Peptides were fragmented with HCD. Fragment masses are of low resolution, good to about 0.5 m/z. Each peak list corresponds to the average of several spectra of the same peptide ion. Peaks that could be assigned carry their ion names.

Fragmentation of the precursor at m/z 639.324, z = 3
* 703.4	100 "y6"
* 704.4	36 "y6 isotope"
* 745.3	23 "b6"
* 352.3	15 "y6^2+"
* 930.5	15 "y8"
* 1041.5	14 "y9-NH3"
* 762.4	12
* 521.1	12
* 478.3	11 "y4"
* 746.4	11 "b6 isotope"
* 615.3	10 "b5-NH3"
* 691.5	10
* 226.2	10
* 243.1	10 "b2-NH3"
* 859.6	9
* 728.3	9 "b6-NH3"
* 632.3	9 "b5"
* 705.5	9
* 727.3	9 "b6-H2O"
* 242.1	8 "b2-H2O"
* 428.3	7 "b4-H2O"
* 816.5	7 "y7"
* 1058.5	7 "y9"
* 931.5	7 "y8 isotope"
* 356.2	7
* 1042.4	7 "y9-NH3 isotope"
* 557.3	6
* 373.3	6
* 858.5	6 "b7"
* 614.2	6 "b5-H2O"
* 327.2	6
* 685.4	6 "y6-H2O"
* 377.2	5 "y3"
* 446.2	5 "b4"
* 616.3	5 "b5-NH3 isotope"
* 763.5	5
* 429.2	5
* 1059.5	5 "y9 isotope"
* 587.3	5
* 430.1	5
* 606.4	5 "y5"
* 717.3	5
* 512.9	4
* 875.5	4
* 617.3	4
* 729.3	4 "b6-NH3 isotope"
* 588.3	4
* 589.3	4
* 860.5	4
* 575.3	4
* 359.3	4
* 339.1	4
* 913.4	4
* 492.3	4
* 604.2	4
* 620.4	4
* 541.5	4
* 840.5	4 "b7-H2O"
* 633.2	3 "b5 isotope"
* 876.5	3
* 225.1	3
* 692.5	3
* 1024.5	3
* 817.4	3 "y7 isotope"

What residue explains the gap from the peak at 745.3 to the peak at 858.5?
Observed 113.2, residue mass 113.1, matched to leucine or isoleucine (L/I).

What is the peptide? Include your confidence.
- QMADWLIQNIPQTTEK (prob. 99%)